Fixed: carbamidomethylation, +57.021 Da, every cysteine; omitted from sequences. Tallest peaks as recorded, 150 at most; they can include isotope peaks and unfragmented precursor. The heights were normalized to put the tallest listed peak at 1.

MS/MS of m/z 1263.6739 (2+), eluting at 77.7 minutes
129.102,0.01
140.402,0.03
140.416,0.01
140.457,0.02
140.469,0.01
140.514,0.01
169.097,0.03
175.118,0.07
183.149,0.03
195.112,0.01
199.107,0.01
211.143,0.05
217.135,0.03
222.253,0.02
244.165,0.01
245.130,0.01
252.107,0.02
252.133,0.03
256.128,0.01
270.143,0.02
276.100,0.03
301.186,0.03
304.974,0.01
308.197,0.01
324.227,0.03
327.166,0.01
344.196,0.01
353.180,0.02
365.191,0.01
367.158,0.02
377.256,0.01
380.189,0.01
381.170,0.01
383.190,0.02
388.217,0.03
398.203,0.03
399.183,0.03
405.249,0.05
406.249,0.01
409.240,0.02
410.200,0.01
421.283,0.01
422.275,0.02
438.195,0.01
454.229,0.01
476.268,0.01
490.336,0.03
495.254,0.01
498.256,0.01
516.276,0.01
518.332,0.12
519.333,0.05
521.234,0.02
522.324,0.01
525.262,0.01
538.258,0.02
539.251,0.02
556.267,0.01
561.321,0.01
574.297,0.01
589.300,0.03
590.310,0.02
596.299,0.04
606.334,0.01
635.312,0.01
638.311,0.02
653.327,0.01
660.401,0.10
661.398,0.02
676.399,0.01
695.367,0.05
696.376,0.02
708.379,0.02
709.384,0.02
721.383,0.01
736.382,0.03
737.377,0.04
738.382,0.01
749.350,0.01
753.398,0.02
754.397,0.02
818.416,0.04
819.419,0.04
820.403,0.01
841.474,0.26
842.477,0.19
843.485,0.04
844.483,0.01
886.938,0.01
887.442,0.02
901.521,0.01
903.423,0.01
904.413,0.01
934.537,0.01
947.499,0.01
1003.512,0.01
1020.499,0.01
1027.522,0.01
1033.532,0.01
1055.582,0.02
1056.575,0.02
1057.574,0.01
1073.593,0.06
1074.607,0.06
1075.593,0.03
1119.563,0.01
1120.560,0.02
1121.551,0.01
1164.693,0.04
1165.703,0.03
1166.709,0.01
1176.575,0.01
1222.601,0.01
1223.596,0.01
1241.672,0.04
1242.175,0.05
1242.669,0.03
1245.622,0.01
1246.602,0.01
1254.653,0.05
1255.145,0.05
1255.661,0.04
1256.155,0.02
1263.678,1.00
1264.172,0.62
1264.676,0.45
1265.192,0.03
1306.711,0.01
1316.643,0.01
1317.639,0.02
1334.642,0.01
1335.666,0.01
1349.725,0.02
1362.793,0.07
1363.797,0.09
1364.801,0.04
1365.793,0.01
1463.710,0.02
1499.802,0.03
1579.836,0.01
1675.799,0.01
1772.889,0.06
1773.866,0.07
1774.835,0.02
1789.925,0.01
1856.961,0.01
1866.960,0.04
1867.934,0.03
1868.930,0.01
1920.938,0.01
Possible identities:
1. MIVTPQSNRPVMGIVQDTLTAVR - tentative, 60%
2. other - tentative, 40%
Assigned peaks:
mz,ion
175.118,y1+
217.135,a2+
245.130,b2+
344.196,b3+
653.327,b6-NH3+
660.401,y6+
661.398,y6+ 13C
754.397,b14-NH3++
1027.522,b9+
1254.653,p-H2O++
1255.145,p-H2O++ 13C
1263.678,p++
1264.172,p++ 13C
1264.676,p++ 13C2
1499.802,y14+
1856.961,y17+
1866.960,b17+

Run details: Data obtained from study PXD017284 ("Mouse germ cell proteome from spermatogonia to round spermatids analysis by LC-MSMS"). The sample was prepared from Mus musculus. Protein cleavage by trypsin. Instrument = Q Exactive HF; fragmentation = HCD.